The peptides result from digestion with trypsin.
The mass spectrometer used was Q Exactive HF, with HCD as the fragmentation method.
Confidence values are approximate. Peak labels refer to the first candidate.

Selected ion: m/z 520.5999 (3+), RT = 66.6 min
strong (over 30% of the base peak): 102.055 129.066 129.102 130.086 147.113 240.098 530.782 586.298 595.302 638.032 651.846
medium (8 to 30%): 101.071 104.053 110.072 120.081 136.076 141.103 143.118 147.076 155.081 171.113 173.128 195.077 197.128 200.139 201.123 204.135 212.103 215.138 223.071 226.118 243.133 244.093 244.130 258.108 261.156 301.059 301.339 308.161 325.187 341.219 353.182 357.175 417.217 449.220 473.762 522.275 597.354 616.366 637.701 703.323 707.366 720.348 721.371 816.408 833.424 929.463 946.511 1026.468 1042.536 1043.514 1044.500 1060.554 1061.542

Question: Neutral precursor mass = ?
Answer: The neutral mass is 1558.778 Da, from (m/z − 1.00728) × 3.

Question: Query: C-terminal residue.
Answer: K, that is, lysine.

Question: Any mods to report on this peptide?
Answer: Yes, deamidation on N9.

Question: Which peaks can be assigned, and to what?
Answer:
m/z 101.071: imm. Q
m/z 102.055: a1
m/z 104.053: imm. M
m/z 129.102: y1-H2O
m/z 130.086: y1-NH3
m/z 147.113: y1
m/z 215.138: int(IE-CO)
m/z 240.098: b2-H2O
m/z 243.133: int(IE)
m/z 244.093: int(EN)
m/z 244.130: y2-NH3
m/z 258.108: b2
m/z 261.156: y2
m/z 341.219: int(NLL)
m/z 353.182: b3-H2O
m/z 357.175: int(IEN)
m/z 417.217: y7++
m/z 449.220: y4
m/z 473.762: y8++
m/z 522.275: y9-NH3++
m/z 530.782: y9++
m/z 586.298: y10-H2O++
m/z 595.302: y10++
m/z 651.846: y11++
m/z 703.323: y6-NH3
m/z 707.366: y12-NH3++
m/z 720.348: y6
m/z 816.408: y7-NH3
m/z 833.424: y7
m/z 946.511: y8
m/z 1060.554: y9

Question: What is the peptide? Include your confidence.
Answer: EQIENLLRN[+0.9840]GMNK
Confidence: confident

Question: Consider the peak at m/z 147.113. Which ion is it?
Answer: The peak at m/z 147.113 is assigned to y1, which represents the last residue (K), charge 1+.

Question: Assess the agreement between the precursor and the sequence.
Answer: A theoretical m/z of 520.5997 puts the error at +0.3 ppm.